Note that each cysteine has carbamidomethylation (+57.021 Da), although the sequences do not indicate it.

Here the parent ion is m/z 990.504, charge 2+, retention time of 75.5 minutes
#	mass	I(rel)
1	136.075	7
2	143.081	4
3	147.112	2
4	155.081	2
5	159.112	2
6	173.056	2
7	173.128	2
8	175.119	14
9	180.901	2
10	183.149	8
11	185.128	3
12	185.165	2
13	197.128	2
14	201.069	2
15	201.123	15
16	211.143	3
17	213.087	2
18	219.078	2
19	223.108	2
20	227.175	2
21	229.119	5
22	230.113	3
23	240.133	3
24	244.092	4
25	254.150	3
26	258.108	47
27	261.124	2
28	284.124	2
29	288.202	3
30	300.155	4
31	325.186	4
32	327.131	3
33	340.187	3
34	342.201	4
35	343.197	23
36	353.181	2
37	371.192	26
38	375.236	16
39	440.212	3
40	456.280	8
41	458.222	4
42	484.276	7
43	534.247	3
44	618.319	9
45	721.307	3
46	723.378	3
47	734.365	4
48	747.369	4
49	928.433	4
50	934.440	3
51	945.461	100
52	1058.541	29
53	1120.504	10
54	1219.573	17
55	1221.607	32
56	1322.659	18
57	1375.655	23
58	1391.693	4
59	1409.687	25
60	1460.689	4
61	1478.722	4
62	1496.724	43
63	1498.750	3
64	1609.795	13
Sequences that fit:
* AADILSSTYLPTEQDSLR - 0.99
Elemental formula: C85H138N22O32
Calculated monoisotopic mass: 1978.9848 Da
Matched intensity: 78%
Cleavages seen: 13 of 17
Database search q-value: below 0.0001
Protein match: Uncharacterized protein (PANT1444_LOCUS2749, A0A7S0HEB3)
Position in protein: 32-49
Taxon: Phaeocystis antarctica
Precursor neutral mass: 1978.993 Da
Marked peaks: y1 175.119, y2 288.202, y3 375.236, y5 618.319, y8 945.461, y9 1058.541, y10 1221.607, y11 1322.659, y12 1409.687, y13 1496.724, y14 1609.795, b2 143.081, b3 258.108, b4 371.192, b5 484.276, y8-NH3 928.433, y13-H2O 1478.722, b4-H2O 353.181, a3 230.113, a4 343.197, a5 456.280, internal LS-CO 173.128, internal LP-CO 183.149, internal LS 201.123, internal LP 211.143, internal IL 227.175, internal DI 229.119, internal QD 244.092, internal ADI 300.155, internal DIL 342.201, imm Y 136.075

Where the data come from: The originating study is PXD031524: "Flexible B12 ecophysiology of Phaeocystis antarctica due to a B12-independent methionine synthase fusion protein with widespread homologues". The material is from Phaeocystis antarctica. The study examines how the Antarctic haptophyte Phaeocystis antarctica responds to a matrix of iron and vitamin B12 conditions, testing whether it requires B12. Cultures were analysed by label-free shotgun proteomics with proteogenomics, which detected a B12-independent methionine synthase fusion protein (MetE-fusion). Protein cleavage by trypsin. Source instrument: Q Exactive.